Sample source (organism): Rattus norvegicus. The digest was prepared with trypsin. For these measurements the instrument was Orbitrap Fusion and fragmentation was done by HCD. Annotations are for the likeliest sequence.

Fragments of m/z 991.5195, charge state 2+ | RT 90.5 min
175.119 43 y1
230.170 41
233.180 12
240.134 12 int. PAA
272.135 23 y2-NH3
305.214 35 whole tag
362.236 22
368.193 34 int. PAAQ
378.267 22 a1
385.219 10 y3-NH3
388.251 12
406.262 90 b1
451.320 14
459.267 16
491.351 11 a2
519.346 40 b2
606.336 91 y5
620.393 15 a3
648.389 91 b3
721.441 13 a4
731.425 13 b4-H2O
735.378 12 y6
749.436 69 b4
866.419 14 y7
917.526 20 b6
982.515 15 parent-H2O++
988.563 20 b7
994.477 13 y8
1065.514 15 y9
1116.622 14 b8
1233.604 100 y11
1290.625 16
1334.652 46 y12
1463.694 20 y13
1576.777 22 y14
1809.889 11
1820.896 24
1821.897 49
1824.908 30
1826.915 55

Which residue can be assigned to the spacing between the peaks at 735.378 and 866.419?
Difference 131.041, in line with methionine (M) (residue mass 131.040).

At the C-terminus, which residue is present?
Arginine, symbol R.

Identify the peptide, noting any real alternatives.
(+304.21)-TLETPAAQMEGFLNR (prob. 99%)

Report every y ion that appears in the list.
y1, y5, y6, y7, y8, y9, y11, y12, y13 and y14.

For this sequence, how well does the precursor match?
The calculated m/z equals 991.5205; accordingly, the error equals -1.0 ppm.

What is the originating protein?
Spectrin beta chain (Sptbn1, A6JQC5), residues 2191 to 2205.